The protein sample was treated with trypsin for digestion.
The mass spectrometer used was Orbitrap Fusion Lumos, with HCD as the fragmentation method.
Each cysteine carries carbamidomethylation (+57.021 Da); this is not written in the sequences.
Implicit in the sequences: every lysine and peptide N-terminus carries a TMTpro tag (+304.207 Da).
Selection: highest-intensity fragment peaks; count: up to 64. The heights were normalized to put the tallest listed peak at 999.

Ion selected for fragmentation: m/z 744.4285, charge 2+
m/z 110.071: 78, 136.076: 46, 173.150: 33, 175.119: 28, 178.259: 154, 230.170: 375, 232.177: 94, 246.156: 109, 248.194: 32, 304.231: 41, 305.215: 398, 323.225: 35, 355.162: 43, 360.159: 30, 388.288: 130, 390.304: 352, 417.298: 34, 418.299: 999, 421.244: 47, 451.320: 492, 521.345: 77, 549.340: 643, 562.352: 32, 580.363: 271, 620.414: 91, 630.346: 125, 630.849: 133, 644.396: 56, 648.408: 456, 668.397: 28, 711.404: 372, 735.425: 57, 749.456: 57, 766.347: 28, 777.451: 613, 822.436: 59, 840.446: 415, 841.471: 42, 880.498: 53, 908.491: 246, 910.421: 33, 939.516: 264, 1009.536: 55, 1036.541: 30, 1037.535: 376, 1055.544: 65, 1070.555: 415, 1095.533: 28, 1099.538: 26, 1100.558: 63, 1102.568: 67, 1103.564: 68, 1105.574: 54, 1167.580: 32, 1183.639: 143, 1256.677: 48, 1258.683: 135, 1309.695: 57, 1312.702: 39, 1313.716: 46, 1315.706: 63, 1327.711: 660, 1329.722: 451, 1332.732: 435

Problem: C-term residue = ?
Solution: The residue is lysine (K).

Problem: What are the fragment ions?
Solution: b1 at 418.299 | b2 at 549.340 | b4 at 777.451 | y1 at 451.320 | b3 at 648.408 | y4 at 840.446 | y6 at 1070.555 | whole tag at 305.215 | b6 at 1037.535 | y3 at 711.404 | a1 at 390.304 | y2 at 580.363 | y5 at 939.516 | b5 at 908.491 | a3 at 620.414 | a2 at 521.345 | y4-H2O at 822.436 | a4 at 749.456 | p-H2O²⁺ at 735.425 | a6 at 1009.536 | a5 at 880.498 | y2-H2O at 562.352 | internal MVE at 360.159

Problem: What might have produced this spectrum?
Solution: LMVEMEK (confidence 99%)

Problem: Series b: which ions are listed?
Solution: b1, b2, b3, b4, b5 and b6.

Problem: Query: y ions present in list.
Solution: y1, y2, y3, y4, y5 and y6.

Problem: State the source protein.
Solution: Creatine kinase M-type (Ckm, P07310), residues 359 to 365.

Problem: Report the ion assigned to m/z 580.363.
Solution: The ion y2 gives the peak at m/z 580.363; it corresponds to the last 2 residues (EK), charge 1+.